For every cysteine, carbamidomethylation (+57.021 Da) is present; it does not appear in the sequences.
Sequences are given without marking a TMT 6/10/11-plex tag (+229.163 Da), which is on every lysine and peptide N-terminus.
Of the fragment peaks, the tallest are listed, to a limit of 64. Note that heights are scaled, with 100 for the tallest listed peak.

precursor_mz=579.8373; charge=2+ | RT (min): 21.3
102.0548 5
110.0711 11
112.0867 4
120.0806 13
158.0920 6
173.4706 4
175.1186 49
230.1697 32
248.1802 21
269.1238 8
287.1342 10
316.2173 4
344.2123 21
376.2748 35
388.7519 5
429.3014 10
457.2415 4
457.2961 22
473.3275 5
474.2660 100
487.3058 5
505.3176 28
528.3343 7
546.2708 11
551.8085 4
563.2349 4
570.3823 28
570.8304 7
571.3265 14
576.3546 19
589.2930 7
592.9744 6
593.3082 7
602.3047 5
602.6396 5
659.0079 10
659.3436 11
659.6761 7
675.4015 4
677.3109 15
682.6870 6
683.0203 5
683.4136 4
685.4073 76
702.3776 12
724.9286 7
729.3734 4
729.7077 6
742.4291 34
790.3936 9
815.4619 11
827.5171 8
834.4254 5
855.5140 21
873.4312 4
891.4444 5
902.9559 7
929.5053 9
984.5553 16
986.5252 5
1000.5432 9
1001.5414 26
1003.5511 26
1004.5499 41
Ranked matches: {"NIIN(deam)GLER": "very strong"}
Modifications: deamidation on N4
Chemical formula: C47[13C]4H88N13[15N]O16
Share of listed intensity explained: 54%
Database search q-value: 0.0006
Neutral mass: 1157.660 Da
Order not fixed by the main ion series: none
Fragment matches: 474.2660 = y4, 685.4073 = b4, 175.1186 = y1, 742.4291 = b5, 230.1697 = tag ion, 570.3823 = b3, 457.2961 = b2, 344.2123 = b1, 855.5140 = b6, 984.5553 = b7, 571.3265 = prec-NH3 2+, 702.3776 = y6, 815.4619 = y7, 429.3014 = a2, 287.1342 = y2-NH3, 827.5171 = a6, 589.2930 = y5, 570.8304 = prec-H2O 2+, 158.0920 = y1-NH3, 102.0548 = E immonium, 316.2173 = a1, 112.0867 = R-NH3 immonium, 457.2415 = y4-NH3

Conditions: This one is from Thermochaetoides thermophila. Experimental condition: strain: CGMCC 3.17990; material: mycelium; medium: CCM medium; time: 3 days growth; temperature: 30, 50 and 55 °C mixed in one TMT set; fraction: 14. For digestion, trypsin was used. MS instrument: Q Exactive Plus | fragmentation: HCD.